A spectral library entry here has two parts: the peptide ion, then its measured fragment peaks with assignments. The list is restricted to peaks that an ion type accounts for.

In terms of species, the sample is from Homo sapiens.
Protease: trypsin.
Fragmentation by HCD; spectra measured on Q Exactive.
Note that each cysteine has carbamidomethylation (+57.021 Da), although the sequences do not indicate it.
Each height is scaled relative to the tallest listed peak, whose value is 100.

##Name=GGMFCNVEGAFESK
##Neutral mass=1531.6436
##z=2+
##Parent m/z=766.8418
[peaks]
120.082 100% immonium F
129.104 60% y1-H2O
130.088 25% y1-NH3
133.044 15% immonium C(cam)
147.115 57% y1
234.148 40% y2
246.093 46% b3
345.182 17% y3-H2O
363.193 14% y3
365.170 14% a4
393.166 13% b4
510.262 35% y4
638.325 54% y6
749.364 35% y7-H2O
750.350 25% y7-NH3
866.435 29% y8
980.480 49% y9
1140.528 53% y10
1287.602 19% y11
Confidence: confident

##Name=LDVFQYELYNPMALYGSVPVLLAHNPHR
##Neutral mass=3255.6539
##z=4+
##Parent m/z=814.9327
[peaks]
300.140 14% internal-PMA
328.192 12% b3
409.236 16% y3
413.226 7% internal-PMAL
523.282 11% y4
577.342 46% y10 2+
603.319 10% b5
660.339 16% y5
670.379 9% y12 2+
698.901 36% y13 2+
731.383 25% y6
766.392 17% b6
780.434 43% y14 2+
836.971 11% y15 2+
844.454 23% y7
872.500 27% y16 2+
895.410 14% b7
957.521 24% y8
986.525 23% y18 2+
1008.515 17% b8
1048.526 9% y27 3+
1153.674 100% y10
1171.590 14% b9
1396.773 10% y13
1559.863 8% y14
Confidence: confident

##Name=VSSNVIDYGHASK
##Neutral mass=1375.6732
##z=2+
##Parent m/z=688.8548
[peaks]
110.073 90% immonium H
129.104 100% y1-H2O
130.088 30% y1-NH3
136.077 97% immonium Y
147.115 62% y1
370.178 23% b4-H2O
499.262 27% y5
662.333 53% y6
679.857 47% precursor-H2O 2+
777.363 68% y7
890.444 70% y8
989.501 25% y9
1190.558 18% y11
1277.620 44% y12
Confidence: confident